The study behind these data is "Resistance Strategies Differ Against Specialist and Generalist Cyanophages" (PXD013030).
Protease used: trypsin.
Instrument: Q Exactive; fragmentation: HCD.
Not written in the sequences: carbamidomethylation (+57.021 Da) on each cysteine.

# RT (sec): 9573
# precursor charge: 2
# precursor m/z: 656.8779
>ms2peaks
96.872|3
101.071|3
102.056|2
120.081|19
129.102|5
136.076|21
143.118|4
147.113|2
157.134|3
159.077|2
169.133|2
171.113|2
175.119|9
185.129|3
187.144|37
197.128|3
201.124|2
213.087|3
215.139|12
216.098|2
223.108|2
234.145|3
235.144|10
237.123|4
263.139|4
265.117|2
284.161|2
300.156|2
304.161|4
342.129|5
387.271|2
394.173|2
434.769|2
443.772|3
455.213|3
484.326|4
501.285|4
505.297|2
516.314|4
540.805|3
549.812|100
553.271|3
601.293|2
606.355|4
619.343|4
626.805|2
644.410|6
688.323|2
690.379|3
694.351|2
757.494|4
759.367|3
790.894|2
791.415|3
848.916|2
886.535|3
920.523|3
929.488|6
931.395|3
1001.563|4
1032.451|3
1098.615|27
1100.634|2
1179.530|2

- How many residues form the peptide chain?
  Peptide length = 11 residues.

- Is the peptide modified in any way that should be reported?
  No reportable modification.

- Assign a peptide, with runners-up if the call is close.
  TLPDELKELVR
Est. probability: 0.99
Other possibilities: -

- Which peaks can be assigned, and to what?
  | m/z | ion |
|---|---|
| 549.812 | y9 2+ |
| 187.144 | a2 |
| 1098.615 | y9 |
| 215.139 | b2 |
| 175.119 | y1 |
| 644.410 | y5 |
| 342.129 | internal-PDE |
| 516.314 | y4 |
| 757.494 | y6 |
| 501.285 | y8 2+ |
| 1001.563 | y8 |
| 606.355 | y10 2+ |
| 213.087 | internal-PD |
| 540.805 | y9-H2O 2+ |
| 455.213 | internal-LPDE |
| 886.535 | y7 |
| 197.128 | b2-H2O |
| 443.772 | y7 2+ |
| 434.769 | y7-H2O 2+ |
| 387.271 | y3 |
| 102.056 | imm(E) |

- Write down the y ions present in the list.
  y1, y3, y4, y5, y6, y7, y8, y9 and y10.

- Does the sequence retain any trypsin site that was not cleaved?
  No cut occurred after K7, so the count is 1.

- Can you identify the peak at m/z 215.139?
  m/z 215.139 is b2: the first 2 residues (TL), charge 1+.

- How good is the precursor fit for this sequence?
  The mass error is +1.1 ppm, as the calculated m/z is 656.8772.